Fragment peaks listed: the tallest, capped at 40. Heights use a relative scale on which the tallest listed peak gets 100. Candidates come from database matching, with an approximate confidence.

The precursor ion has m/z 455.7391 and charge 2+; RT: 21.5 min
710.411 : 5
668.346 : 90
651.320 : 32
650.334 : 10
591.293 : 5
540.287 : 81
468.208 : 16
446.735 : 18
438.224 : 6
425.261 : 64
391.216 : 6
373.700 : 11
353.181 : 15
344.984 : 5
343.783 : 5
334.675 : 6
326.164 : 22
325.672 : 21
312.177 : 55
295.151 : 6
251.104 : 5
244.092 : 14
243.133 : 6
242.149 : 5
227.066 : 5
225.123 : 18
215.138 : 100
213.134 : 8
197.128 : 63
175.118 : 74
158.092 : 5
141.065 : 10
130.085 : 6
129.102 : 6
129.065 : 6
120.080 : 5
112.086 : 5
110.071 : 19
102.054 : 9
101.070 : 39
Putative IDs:
  ELQDLHR 99%
PTMs: none | Monoisotopic mass: 909.4668 Da | Error: -3.5 ppm | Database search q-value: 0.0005 | Species: Flavobacterium johnsoniae
Ions assigned:
710.411 : 5 [?]
668.346 : 90 [y5]
651.320 : 32 [y5-NH3]
650.334 : 10 [y5-H2O]
591.293 : 5 [?]
540.287 : 81 [y4]
468.208 : 16 [b4-H2O]
446.735 : 18 [parent-H2O++]
438.224 : 6 [?]
425.261 : 64 [y3]
391.216 : 6 [y6++]
373.700 : 11 [?]
353.181 : 15 [b3-H2O]
344.984 : 5 [?]
343.783 : 5 [?]
334.675 : 6 [y5++]
326.164 : 22 [y5-NH3++]
325.672 : 21 [y5-H2O++]
312.177 : 55 [y2]
295.151 : 6 [y2-NH3]
251.104 : 5 [?]
244.092 : 14 [int QD]
243.133 : 6 [b2]
242.149 : 5 [int LQ]
227.066 : 5 [?]
225.123 : 18 [b2-H2O]
215.138 : 100 [a2]
213.134 : 8 [?]
197.128 : 63 [?]
175.118 : 74 [y1]
158.092 : 5 [y1-NH3]
141.065 : 10 [?]
130.085 : 6 [?]
129.102 : 6 [?]
129.065 : 6 [?]
120.080 : 5 [?]
112.086 : 5 [immonium R-NH3]
110.071 : 19 [immonium H]
102.054 : 9 [a1]
101.070 : 39 [immonium Q]

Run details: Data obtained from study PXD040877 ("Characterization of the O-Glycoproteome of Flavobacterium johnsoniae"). The sample comes from Flavobacterium johnsoniae UW101. Conditions of this sample: strain: UW101; extract: SDS-PAGE gel bands, trypsin digest. Enzyme: trypsin. MS/MS acquired on Orbitrap Fusion Lumos.